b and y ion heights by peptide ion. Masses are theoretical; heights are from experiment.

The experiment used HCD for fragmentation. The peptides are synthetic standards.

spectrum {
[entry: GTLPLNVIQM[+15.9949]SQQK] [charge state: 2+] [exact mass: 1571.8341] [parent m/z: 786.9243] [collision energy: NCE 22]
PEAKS
m/z:147.11; intensity:2; id:y1
m/z:272.16; intensity:1; id:b3
m/z:275.17; intensity:2; id:y2
m/z:369.21; intensity:2; id:b4
m/z:403.23; intensity:1; id:y3
m/z:482.30; intensity:2; id:b5
m/z:490.26; intensity:4; id:y4
m/z:596.34; intensity:1; id:b6
m/z:637.30; intensity:4; id:y5
m/z:651.35; intensity:100; id:y11^2
m/z:695.41; intensity:4; id:b7
m/z:707.89; intensity:14; id:y12^2
m/z:765.36; intensity:10; id:y6
m/z:808.49; intensity:2; id:b8
m/z:878.44; intensity:17; id:y7
m/z:977.51; intensity:5; id:y8
m/z:1083.59; intensity:1; id:b10
m/z:1091.55; intensity:8; id:y9
m/z:1204.64; intensity:2; id:y10
m/z:1301.69; intensity:12; id:y11
}

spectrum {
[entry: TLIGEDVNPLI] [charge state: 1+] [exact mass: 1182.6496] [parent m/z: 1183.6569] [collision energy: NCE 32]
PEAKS
m/z:215.14; intensity:84; id:b2
m/z:245.19; intensity:22; id:y2
m/z:328.22; intensity:23; id:b3
m/z:342.24; intensity:100; id:y3
m/z:385.24; intensity:10; id:b4
m/z:456.28; intensity:37; id:y4
m/z:629.31; intensity:59; id:b6
m/z:728.38; intensity:23; id:b7
m/z:842.43; intensity:14; id:b8
m/z:939.48; intensity:10; id:b9
}

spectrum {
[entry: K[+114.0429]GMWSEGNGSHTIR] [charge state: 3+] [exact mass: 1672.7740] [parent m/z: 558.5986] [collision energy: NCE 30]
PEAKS
m/z:175.12; intensity:35; id:y1
m/z:263.66; intensity:25; id:y4^2
m/z:288.20; intensity:17; id:y2
m/z:300.17; intensity:26; id:b2
m/z:307.17; intensity:14; id:y5^2
m/z:335.69; intensity:28; id:y6^2
m/z:389.25; intensity:47; id:y3
m/z:392.71; intensity:23; id:y7^2
m/z:421.22; intensity:57; id:y8^2
m/z:431.21; intensity:58; id:b3
m/z:485.74; intensity:22; id:y9^2
m/z:502.72; intensity:6; id:b8^2
m/z:526.31; intensity:59; id:y4
m/z:529.25; intensity:95; id:y10^2
m/z:613.34; intensity:24; id:y5
m/z:617.29; intensity:29; id:b4
m/z:622.29; intensity:100; id:y11^2
m/z:670.36; intensity:58; id:y6
m/z:687.81; intensity:46; id:y12^2
m/z:693.80; intensity:6; id:b12^2
m/z:704.32; intensity:21; id:b5
m/z:716.33; intensity:79; id:y13^2
m/z:784.41; intensity:31; id:y7
m/z:833.36; intensity:16; id:b6
m/z:841.43; intensity:66; id:y8
m/z:890.38; intensity:15; id:b7
m/z:970.47; intensity:23; id:y9
m/z:1057.50; intensity:44; id:y10
}

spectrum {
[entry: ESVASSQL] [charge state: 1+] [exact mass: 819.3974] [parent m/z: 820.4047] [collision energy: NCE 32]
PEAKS
m/z:217.08; intensity:34; id:b2
m/z:260.16; intensity:64; id:y2
m/z:316.15; intensity:100; id:b3
m/z:347.19; intensity:32; id:y3
m/z:387.19; intensity:59; id:b4
m/z:434.22; intensity:18; id:y4
m/z:474.22; intensity:16; id:b5
m/z:505.26; intensity:25; id:y5
m/z:689.31; intensity:18; id:b7
}

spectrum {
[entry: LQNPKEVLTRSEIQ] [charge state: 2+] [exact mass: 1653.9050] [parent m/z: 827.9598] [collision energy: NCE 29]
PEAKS
m/z:147.08; intensity:24; id:y1
m/z:242.15; intensity:92; id:b2
m/z:260.16; intensity:12; id:y2
m/z:356.19; intensity:44; id:b3
m/z:590.35; intensity:4; id:b10^2
m/z:601.84; intensity:16; id:y10^2
m/z:632.34; intensity:12; id:y5
m/z:650.37; intensity:72; id:y11^2
m/z:698.38; intensity:52; id:b12^2
m/z:707.39; intensity:84; id:y12^2
m/z:710.38; intensity:16; id:b6
m/z:733.38; intensity:28; id:y6
m/z:754.93; intensity:60; id:b13^2
m/z:771.42; intensity:16; id:y13^2
m/z:809.45; intensity:12; id:b7
m/z:846.47; intensity:40; id:y7
m/z:922.54; intensity:4; id:b8
m/z:945.54; intensity:40; id:y8
m/z:1074.58; intensity:52; id:y9
m/z:1202.67; intensity:16; id:y10
m/z:1299.73; intensity:100; id:y11
m/z:1395.76; intensity:8; id:b12
m/z:1413.77; intensity:40; id:y12
m/z:1508.84; intensity:4; id:b13
}

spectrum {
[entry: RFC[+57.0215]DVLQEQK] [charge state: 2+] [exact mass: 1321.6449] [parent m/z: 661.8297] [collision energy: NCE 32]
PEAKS
m/z:147.11; intensity:43; id:y1
m/z:275.17; intensity:42; id:y2
m/z:304.18; intensity:4; id:b2
m/z:339.66; intensity:7; id:b5^2
m/z:396.20; intensity:15; id:b6^2
m/z:404.21; intensity:18; id:y3
m/z:460.23; intensity:6; id:b7^2
m/z:464.21; intensity:6; id:b3
m/z:524.75; intensity:9; id:b8^2
m/z:532.27; intensity:14; id:y4
m/z:579.23; intensity:77; id:b4
m/z:645.36; intensity:11; id:y5
m/z:678.30; intensity:87; id:b5
m/z:744.43; intensity:18; id:y6
m/z:791.39; intensity:99; id:b6
m/z:859.45; intensity:2; id:y7
m/z:919.45; intensity:83; id:b7
m/z:1019.48; intensity:2; id:y8
m/z:1048.49; intensity:100; id:b8
m/z:1166.55; intensity:3; id:y9
m/z:1176.55; intensity:34; id:b9
}

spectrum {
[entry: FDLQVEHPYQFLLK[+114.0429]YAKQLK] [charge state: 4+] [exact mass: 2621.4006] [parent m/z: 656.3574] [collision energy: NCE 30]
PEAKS
m/z:147.11; intensity:13; id:y1
m/z:260.20; intensity:4; id:y2
m/z:263.10; intensity:59; id:b2
m/z:375.73; intensity:2; id:y6^2
m/z:376.19; intensity:9; id:b3
m/z:388.26; intensity:4; id:y3
m/z:496.80; intensity:10; id:y7^2
m/z:504.25; intensity:4; id:b4
m/z:516.35; intensity:4; id:y4
m/z:553.34; intensity:9; id:y8^2
m/z:585.34; intensity:15; id:y13^3
m/z:587.39; intensity:7; id:y5
m/z:609.88; intensity:5; id:y9^2
m/z:629.30; intensity:3; id:b10^2
m/z:631.02; intensity:17; id:y14^3
m/z:674.04; intensity:11; id:y15^3
m/z:683.42; intensity:8; id:y10^2
m/z:707.06; intensity:46; id:y16^3
m/z:747.45; intensity:8; id:y11^2
m/z:749.75; intensity:41; id:y17^3
m/z:787.44; intensity:100; id:y18^3
m/z:825.78; intensity:69; id:y19^3
m/z:826.11; intensity:97; id:b19^3
m/z:828.98; intensity:6; id:y12^2
m/z:877.50; intensity:69; id:y13^2
m/z:946.03; intensity:24; id:y14^2
m/z:992.59; intensity:11; id:y7
m/z:1010.55; intensity:19; id:y15^2
m/z:1060.09; intensity:19; id:y16^2
m/z:1105.67; intensity:8; id:y8
}

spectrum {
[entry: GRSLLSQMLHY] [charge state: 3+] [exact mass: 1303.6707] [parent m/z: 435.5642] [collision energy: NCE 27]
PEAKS
m/z:182.08; intensity:14; id:y1
m/z:264.17; intensity:8; id:b5^2
m/z:282.14; intensity:4; id:y4^2
m/z:301.16; intensity:7; id:b3
m/z:307.68; intensity:12; id:b6^2
m/z:319.14; intensity:45; id:y2
m/z:346.17; intensity:2; id:y5^2
m/z:371.71; intensity:3; id:b7^2
m/z:389.68; intensity:7; id:y6^2
m/z:414.25; intensity:100; id:b4
m/z:432.22; intensity:30; id:y3
m/z:527.33; intensity:75; id:b5
m/z:563.26; intensity:54; id:y4
m/z:614.36; intensity:22; id:b6
m/z:691.32; intensity:20; id:y5
m/z:742.42; intensity:17; id:b7
m/z:778.36; intensity:46; id:y6
}

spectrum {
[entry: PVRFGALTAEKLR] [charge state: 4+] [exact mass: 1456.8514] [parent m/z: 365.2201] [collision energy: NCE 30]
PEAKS
m/z:175.12; intensity:44; id:y1
m/z:197.13; intensity:10; id:b2
m/z:208.65; intensity:6; id:y3^2
m/z:273.17; intensity:7; id:y4^2
m/z:279.16; intensity:6; id:b5^2
m/z:288.20; intensity:100; id:y2
m/z:301.19; intensity:9; id:y8^3
m/z:308.69; intensity:26; id:y5^2
m/z:314.68; intensity:38; id:b6^2
m/z:353.23; intensity:7; id:b3
m/z:359.22; intensity:31; id:y6^2
m/z:371.22; intensity:26; id:b7^2
m/z:415.76; intensity:10; id:y7^2
m/z:416.30; intensity:80; id:y3
m/z:421.25; intensity:11; id:y11^3
m/z:421.75; intensity:25; id:b8^2
m/z:454.27; intensity:55; id:y12^3
m/z:457.27; intensity:6; id:b9^2
m/z:545.34; intensity:82; id:y4
m/z:557.32; intensity:6; id:b5
m/z:616.38; intensity:96; id:y5
m/z:628.36; intensity:66; id:b6
m/z:717.43; intensity:45; id:y6
m/z:741.44; intensity:41; id:b7
m/z:842.49; intensity:10; id:b8
m/z:913.53; intensity:6; id:b9
}

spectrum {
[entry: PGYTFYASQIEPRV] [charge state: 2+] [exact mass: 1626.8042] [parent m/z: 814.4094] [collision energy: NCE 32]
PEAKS
m/z:155.08; intensity:69; id:b2
m/z:274.19; intensity:2; id:y2
m/z:318.14; intensity:60; id:b3
m/z:371.24; intensity:100; id:y3
m/z:419.19; intensity:29; id:b4
m/z:500.28; intensity:19; id:y4
m/z:566.26; intensity:15; id:b5
m/z:613.37; intensity:15; id:y5
m/z:729.32; intensity:8; id:b6
m/z:741.43; intensity:15; id:y6
m/z:755.87; intensity:2; id:b13^2
m/z:828.46; intensity:56; id:y7
m/z:887.39; intensity:2; id:b8
m/z:899.49; intensity:82; id:y8
m/z:1015.45; intensity:4; id:b9
m/z:1062.56; intensity:96; id:y9
m/z:1128.54; intensity:2; id:b10
m/z:1209.63; intensity:57; id:y10
m/z:1257.58; intensity:3; id:b11
m/z:1310.67; intensity:43; id:y11
m/z:1473.74; intensity:9; id:y12
m/z:1530.76; intensity:16; id:y13
}

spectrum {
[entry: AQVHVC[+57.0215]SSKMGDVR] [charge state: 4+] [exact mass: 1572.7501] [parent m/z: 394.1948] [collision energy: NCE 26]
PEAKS
m/z:175.12; intensity:12; id:y1
m/z:200.10; intensity:13; id:b2
m/z:274.19; intensity:100; id:y2
m/z:289.14; intensity:4; id:y5^2
m/z:348.17; intensity:11; id:b6^2
m/z:353.19; intensity:2; id:y6^2
m/z:380.18; intensity:1; id:y10^3
m/z:389.21; intensity:2; id:y3
m/z:396.71; intensity:1; id:y7^2
m/z:425.87; intensity:35; id:y11^3
m/z:440.22; intensity:8; id:y8^2
m/z:446.24; intensity:27; id:y4
m/z:458.89; intensity:29; id:y12^3
m/z:501.58; intensity:3; id:y13^3
m/z:520.24; intensity:24; id:y9^2
m/z:569.77; intensity:32; id:y10^2
m/z:577.28; intensity:33; id:y5
m/z:638.30; intensity:13; id:y11^2
m/z:705.37; intensity:5; id:y6
m/z:792.40; intensity:2; id:y7
m/z:879.44; intensity:5; id:y8
m/z:1039.47; intensity:3; id:y9
}